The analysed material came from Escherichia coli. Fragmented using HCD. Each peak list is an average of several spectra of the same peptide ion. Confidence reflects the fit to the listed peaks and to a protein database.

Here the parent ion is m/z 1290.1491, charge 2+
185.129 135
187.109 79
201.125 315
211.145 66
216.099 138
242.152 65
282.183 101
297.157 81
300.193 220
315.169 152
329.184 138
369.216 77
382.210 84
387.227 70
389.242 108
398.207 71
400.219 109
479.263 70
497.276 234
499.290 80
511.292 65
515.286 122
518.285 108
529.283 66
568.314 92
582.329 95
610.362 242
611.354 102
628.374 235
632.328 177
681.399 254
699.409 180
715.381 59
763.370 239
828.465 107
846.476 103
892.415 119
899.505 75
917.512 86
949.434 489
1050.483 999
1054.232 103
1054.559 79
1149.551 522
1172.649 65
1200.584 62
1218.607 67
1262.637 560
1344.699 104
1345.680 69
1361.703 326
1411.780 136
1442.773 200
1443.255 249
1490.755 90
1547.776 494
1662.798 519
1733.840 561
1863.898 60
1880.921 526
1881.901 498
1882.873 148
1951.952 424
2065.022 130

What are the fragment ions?
y3 = 389.242, y4 = 518.285, y5 = 632.328, y6 = 763.370, y7 = 892.415, y8 = 949.434, y9 = 1050.483, y10 = 1149.551, y11 = 1262.637, y12 = 1361.703, y13 = 1490.755, y14 = 1547.776, y15 = 1662.798, y16 = 1733.840, y17 = 1880.921, y18 = 1951.952, y19 = 2065.022, b2 = 201.125, b3 = 300.193, b4 = 387.227, b5 = 515.286, b6 = 628.374, b7 = 699.409, b8 = 846.476, b9 = 917.512, b12 = 1218.607, b3-18 = 282.183, b4-18 = 369.216, b5-18 = 497.276, b6-18 = 610.362, b7-18 = 681.399, b8-18 = 828.465, b9-18 = 899.505, int. LA = 185.129, int. VS = 187.109, int. SQ = 216.099, int. QL = 242.152, int. VSQ-18 = 297.157, int. VSQ = 315.169, int. SQL = 329.184, int. SQLA = 400.219, y17 13C = 1881.901, y17 13C2 = 1882.873

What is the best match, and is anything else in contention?
SIVSQLAFADGEVLVTGEMNELEK [confident, 99%]

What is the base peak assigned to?
The annotation at m/z 1050.483 is y9, which stands for the last 9 residues (TGEMNELEK), charge 1+.